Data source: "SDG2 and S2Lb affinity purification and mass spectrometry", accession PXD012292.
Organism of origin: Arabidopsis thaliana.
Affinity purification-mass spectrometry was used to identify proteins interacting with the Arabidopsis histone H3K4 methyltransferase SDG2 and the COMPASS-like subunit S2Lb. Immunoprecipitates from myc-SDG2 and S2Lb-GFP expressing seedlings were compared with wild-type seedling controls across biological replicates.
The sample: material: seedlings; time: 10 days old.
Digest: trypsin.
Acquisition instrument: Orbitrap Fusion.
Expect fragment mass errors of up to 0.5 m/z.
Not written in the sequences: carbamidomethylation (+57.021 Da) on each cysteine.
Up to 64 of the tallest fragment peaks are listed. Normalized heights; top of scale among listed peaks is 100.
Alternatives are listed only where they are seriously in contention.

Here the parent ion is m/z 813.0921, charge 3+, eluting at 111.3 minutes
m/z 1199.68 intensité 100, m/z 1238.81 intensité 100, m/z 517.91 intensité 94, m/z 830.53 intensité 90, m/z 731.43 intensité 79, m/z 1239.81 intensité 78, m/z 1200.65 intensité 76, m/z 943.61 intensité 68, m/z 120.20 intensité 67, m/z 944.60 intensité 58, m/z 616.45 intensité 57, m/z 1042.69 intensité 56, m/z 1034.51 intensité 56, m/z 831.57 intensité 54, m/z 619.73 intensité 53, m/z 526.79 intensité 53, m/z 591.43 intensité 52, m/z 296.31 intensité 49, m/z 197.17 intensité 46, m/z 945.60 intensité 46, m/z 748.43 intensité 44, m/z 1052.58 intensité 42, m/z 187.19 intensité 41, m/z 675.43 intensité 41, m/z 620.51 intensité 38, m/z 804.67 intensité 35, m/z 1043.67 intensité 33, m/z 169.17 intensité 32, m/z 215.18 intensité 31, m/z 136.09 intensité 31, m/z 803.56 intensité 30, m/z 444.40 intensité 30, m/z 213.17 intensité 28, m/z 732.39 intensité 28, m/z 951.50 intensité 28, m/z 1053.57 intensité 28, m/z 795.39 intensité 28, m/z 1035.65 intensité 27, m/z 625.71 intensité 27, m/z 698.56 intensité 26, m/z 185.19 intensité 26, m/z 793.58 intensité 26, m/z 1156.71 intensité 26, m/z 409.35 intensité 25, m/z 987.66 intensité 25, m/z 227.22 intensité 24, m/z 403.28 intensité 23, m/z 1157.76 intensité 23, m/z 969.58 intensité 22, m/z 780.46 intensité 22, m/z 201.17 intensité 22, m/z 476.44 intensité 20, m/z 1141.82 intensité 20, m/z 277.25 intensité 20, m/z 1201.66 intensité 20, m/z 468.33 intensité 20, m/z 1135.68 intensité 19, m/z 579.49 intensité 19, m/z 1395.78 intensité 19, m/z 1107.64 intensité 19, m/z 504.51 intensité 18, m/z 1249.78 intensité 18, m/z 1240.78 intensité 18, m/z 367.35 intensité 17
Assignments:
  120.20 imm F
  409.35 b3-H2O
  444.40 y4
  476.44 b7++
  526.79 b8++
  616.45 y6
  619.73 y12++
  675.43 b5
  698.56 b11++
  731.43 y7
  732.39 y7 isotope
  804.67 b13++
  830.53 y8
  831.57 y8 isotope
  943.61 y9
  951.50 b7
  1042.69 y10
  1043.67 y10 isotope
  1052.58 b8
  1053.57 b8 isotope
  1141.82 y11
  1199.68 b9
  1200.65 b9 isotope
  1238.81 y12
  1239.81 y12 isotope
  1395.78 b11
Candidate sequences:
  [Delta:H(2)C(2)]-RM[Oxidation]PTFFETFPVVLVDGDGIVR (confidence 60%)
  [Delta:H(2)C(2)]-RMP[Oxidation]TFFETFPVVLVDGDGIVR (confidence 5%)
Measured neutral mass: 2436.254 Da